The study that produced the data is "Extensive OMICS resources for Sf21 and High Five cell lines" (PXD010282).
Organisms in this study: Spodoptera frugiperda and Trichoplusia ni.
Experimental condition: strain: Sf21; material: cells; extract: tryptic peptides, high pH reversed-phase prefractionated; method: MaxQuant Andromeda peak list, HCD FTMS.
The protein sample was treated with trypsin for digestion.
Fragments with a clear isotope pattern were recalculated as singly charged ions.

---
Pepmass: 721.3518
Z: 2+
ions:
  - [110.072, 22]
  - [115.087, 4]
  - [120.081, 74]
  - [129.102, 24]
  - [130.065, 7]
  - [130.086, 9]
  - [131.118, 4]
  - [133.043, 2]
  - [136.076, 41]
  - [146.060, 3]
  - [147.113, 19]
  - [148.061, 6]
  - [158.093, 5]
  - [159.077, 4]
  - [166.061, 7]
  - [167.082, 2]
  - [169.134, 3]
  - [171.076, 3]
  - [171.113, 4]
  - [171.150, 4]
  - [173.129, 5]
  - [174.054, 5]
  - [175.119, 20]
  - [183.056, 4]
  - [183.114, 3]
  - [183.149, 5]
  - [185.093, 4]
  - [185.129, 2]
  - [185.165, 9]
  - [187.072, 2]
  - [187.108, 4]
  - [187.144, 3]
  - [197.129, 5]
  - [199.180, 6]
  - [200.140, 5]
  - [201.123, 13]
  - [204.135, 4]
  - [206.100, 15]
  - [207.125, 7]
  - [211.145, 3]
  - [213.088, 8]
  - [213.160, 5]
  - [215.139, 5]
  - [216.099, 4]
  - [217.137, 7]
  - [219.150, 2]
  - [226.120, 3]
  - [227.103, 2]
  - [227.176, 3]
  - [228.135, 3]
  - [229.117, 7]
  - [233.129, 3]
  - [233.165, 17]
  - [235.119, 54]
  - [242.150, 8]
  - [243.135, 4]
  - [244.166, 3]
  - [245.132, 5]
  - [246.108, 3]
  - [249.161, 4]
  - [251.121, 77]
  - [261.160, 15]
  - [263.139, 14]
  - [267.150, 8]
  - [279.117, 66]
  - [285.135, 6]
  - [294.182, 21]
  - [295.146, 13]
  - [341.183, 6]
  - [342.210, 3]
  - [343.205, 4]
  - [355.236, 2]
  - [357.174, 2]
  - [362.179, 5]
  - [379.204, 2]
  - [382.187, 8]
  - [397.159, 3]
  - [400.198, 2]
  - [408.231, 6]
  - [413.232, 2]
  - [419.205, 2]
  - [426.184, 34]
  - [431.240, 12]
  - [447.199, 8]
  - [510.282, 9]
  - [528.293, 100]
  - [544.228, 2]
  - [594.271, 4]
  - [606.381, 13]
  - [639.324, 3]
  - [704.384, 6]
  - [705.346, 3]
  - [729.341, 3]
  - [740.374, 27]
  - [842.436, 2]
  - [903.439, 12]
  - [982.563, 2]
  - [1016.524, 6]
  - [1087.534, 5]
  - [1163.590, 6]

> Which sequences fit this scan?
MFFLYPDPHFK, 0.99

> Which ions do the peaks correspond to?
imm H at 110.07, imm F at 120.08, y1-H2O at 129.10, y1-NH3 at 130.09, imm Y at 136.08, y1 at 147.11, internal PD-CO at 185.09, internal PH-CO at 207.13, internal PD at 213.09, internal FL-CO at 233.17, internal PH at 235.12, a2 at 251.12, internal FL at 261.16, internal FF-CO at 267.15, b2 at 279.12, internal HF at 285.14, y2 at 294.18, internal FF at 295.15, y6-NH3(2+) at 362.18, internal PHF at 382.19, internal FFL at 408.23, y3-H2O at 413.23, b3 at 426.18, y3 at 431.24, internal PDPH at 447.20, y4-H2O at 510.28, y4 at 528.29, internal PDPHF at 594.27, y6 at 740.37, y7 at 903.44, y8 at 1016.52, y9 at 1163.59